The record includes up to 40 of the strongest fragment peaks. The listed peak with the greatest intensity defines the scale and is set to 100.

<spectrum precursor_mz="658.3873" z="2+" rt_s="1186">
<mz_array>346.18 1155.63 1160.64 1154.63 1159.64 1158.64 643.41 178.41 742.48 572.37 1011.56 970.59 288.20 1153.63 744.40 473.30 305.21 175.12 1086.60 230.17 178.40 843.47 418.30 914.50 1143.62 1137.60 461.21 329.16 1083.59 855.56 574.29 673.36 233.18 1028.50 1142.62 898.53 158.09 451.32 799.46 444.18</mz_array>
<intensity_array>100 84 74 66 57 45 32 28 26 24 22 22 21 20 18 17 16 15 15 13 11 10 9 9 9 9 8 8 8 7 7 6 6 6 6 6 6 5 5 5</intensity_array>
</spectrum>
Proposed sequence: [+304.2071]-PAVAVIDNGR
Confidence: 0.99
Modifications: a TMTpro tag on the N-terminus | Elemental formula: C51[13C]7H99N15[15N]2O17 | Precursor error: +1.5 ppm | Matched intensity: 39% | Backbone bonds with an ion: 8 of 9 | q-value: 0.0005 | Taxon: Homo sapiens | Observed mass: 1314.760 Da
Assignments:
y3: 346.18
b4: 643.41
b5: 742.48
b3: 572.37
b7: 970.59
y7: 744.40
b2: 473.30
tag ion: 305.21
y1: 175.12
y8: 843.47
y9: 914.50
y4: 461.21
y3-NH3: 329.16
b6: 855.56
y5: 574.29
y6: 673.36
y1-NH3: 158.09
y4-NH3: 444.18

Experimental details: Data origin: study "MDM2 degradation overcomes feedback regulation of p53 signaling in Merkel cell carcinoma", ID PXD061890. organism=Homo sapiens. Cleaved with trypsin. Instrument: Orbitrap Fusion Lumos (fragmentation by HCD).